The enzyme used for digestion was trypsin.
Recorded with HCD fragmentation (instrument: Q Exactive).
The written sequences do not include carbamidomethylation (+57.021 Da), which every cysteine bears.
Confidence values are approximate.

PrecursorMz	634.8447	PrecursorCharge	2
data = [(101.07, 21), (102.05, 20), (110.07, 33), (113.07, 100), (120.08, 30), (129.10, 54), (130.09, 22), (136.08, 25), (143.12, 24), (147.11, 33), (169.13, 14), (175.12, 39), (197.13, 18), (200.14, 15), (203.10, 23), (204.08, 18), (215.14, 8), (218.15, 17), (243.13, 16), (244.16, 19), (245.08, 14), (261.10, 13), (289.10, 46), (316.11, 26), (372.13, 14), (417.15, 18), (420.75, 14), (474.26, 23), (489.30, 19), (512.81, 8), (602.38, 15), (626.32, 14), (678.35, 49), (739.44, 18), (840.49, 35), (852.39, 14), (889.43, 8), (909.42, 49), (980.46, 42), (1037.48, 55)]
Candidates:
  EDAITHLGTIAK (99%)
Calculated mass: 1267.6772 Da | Precursor mass error: -1.9 ppm | Cleavages seen: 8 of 11 | Neutral mass: 1267.675 Da
Fragment matches:
102.05  a1+
110.07  imm. H
129.10  y1-H2O+
130.09  y1-NH3+
147.11  y1+
200.14  y2-H2O+
218.15  y2+
245.08  b2+
316.11  b3+
420.75  y8++
489.30  y5+
512.81  y10++
602.38  y6+
739.44  y7+
840.49  y8+